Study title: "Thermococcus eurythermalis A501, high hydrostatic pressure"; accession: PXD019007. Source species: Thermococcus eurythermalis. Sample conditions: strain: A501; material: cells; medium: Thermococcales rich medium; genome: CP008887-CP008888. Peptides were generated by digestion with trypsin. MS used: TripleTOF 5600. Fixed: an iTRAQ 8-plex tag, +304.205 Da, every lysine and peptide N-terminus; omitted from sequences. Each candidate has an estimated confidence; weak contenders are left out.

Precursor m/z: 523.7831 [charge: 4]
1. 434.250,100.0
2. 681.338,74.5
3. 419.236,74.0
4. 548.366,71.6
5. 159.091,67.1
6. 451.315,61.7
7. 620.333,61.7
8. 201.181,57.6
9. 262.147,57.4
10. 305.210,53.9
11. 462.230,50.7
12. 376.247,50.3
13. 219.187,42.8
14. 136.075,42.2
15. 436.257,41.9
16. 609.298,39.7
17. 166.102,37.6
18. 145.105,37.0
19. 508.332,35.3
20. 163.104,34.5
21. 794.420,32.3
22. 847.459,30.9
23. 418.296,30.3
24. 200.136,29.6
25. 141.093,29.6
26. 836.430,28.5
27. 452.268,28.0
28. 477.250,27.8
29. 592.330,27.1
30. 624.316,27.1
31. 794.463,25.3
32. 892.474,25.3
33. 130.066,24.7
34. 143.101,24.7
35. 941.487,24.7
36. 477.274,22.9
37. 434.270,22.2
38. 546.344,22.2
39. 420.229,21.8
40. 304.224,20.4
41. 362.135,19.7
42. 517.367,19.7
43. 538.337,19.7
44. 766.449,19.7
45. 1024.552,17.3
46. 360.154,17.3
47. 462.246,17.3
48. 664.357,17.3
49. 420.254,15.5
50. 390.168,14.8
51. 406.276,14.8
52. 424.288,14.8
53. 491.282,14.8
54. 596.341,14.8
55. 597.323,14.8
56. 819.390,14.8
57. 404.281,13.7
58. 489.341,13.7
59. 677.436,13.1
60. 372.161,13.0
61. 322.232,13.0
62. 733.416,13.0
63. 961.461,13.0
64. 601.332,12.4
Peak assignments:
451.315: y1
548.366: y2
420.229: b1
477.250: b2
624.316: b3
681.338: b4
794.420: b5
941.487: b6
Peptide matches: {"DGFGLFTMEIEPK": "fairly confident, 90%"}
Chemical formula: C82[13C]14H150N20[15N]2O27S; Calculated monoisotopic mass: 2091.1172 Da; Matched intensity: 17%; Bond coverage: 8 of 12; From protein: Uncharacterized protein (TEU_02995, A0A097QSE8); Order taken from the database: T7-E11